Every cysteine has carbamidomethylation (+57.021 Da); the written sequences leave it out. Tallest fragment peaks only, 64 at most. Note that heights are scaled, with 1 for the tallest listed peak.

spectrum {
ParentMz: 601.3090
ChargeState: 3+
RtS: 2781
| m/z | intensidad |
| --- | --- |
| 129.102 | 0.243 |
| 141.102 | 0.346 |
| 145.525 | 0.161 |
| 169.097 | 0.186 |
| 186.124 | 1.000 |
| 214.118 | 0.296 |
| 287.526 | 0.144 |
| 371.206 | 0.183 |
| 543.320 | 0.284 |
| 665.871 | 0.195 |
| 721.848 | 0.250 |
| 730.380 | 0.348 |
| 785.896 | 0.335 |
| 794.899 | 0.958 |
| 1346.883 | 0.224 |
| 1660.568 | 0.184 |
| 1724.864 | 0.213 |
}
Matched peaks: y3 371.206, y9²⁺ 543.320, y11²⁺ 665.871, y12²⁺ 730.380, y13²⁺ 794.899, b2 214.118, y1-H2O 129.102, y13-H2O²⁺ 785.896, a2 186.124
First choice: NVEENMPHRPKVHSK, 0.90
Mods: none
Formula: C76H124N26O23S
Bonds covered: 5 of 14
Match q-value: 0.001
Precursor neutral mass: 1800.905 Da

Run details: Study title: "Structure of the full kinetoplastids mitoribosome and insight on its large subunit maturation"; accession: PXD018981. Species in the dataset: Leishmania tarentolae and Trypanosoma cruzi cruzi. Protease for the digest: trypsin. MS/MS acquired on Q Exactive.